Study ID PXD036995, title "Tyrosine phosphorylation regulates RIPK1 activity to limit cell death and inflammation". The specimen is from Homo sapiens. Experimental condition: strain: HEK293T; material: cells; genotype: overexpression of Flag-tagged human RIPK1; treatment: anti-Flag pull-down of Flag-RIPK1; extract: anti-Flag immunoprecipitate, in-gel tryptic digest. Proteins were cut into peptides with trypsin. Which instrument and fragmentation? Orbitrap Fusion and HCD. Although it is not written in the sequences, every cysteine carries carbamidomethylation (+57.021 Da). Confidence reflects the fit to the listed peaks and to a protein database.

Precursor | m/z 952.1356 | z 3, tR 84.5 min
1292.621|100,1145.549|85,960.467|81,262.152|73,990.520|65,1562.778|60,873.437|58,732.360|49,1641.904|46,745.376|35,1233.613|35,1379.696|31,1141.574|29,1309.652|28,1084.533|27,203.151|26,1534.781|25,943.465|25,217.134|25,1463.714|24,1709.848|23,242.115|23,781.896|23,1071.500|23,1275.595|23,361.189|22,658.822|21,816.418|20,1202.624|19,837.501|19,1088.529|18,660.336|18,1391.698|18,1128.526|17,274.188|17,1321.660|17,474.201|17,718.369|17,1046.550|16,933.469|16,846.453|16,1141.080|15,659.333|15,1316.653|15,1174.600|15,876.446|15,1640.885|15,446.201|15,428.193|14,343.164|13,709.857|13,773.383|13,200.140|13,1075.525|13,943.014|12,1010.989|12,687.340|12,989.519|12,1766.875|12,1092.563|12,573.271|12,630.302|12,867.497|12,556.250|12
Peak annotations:
1010.989 → y18++
1084.533 → y19++ +F
1141.080 → y20++ +L
1233.613 → y22++ +GQ
242.115 → b3 +SGP
446.201 → b5 +FG
687.340 → b7 +QL
990.520 → b9 +FR
1316.653 → b12 +PDN
658.822 → b12++
1463.714 → b13 +F
732.360 → b13++
200.140 → y2-H2O
1075.525 → y19-H2O++
428.193 → b5-H2O
556.250 → b6-H2O
816.418 → b8-H2O
474.201 → internal-PDNF
1141.574 → y20++ M+1
Rank 1: SGPFGQLFRPDNFIFGQT(+27.99)GAGNNWAK (confidence 0.25); else SGPFGQLFRPDNFIFGQTGAGNNWAK(+27.99) (confidence 0.10)
The peaks do not settle the modification site.